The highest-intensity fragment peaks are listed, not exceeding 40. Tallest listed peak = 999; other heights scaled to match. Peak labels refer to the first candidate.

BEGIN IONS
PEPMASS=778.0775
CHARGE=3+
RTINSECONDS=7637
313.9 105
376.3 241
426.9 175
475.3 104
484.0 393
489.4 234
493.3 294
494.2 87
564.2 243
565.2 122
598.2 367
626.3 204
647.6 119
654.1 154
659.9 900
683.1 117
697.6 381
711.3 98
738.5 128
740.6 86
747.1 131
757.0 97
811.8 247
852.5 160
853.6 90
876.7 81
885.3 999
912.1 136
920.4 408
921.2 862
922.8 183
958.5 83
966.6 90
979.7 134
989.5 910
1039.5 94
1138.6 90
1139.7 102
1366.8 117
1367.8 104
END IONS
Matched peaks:
376.3  y(1)
489.4  y(2)
313.9  y(3)^2+
852.5  y(5)
426.9  y(5)^2+
966.6  y(6)
484.0  y(6)^2+
598.2  y(8)^2+
647.6  y(9)^2+
683.1  y(10)^2+
747.1  y(11)^2+
811.8  y(12)^2+
885.3  y(13)^2+
920.4  y(14)^2+
989.5  y(15)^2+
659.9  y(15)^3+
697.6  y(16)^3+
493.3  b(4)
564.2  b(5)
711.3  b(6)
1039.5  b(9)
1138.6  b(10)
1366.8  b(12)
922.8  b(16)^2+
475.3  b(4)-H2O
626.3  b(11)^2+ or y(3)
740.6  y(17)^3+ or b(13)^2+
494.2  b(4) M+1
565.2  b(5) M+1
853.6  y(5) M+1
1367.8  b(12) M+1
Suggested sequence: [+42.0106]-AEIHAFEQAVLDNPEHLK[+229.1629]
P(correct): 99%
Formula: C102[13C]4H163N26[15N]O32 | Monoisotopic mass: 2331.2062 Da | Error: +1.9 ppm | Explained intensity: 82% | Protein match: Pre-mRNA-splicing factor SYF1 (PAPYR_5977, A0ABQ8ULS6) | Protein positions: 2-19 | Precursor neutral mass: 2331.211 Da | Order not fixed by the main ion series: A1-E2, L11-D12, P14-E15

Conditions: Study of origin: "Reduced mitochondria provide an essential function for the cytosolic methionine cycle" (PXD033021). organism=Paratrimastix pyriformis. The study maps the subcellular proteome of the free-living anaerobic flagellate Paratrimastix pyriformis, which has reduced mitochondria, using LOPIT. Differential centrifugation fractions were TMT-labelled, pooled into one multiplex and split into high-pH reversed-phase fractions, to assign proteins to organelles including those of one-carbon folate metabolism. Experimental condition: material: cells; tmt channels: differential centrifugation subcellular fractions (LOPIT). Peptides were produced with trypsin as the protease. Peptides were fragmented with CID and the spectra were recorded on Orbitrap Fusion. The fragment scans are low resolution (about ±0.5 m/z).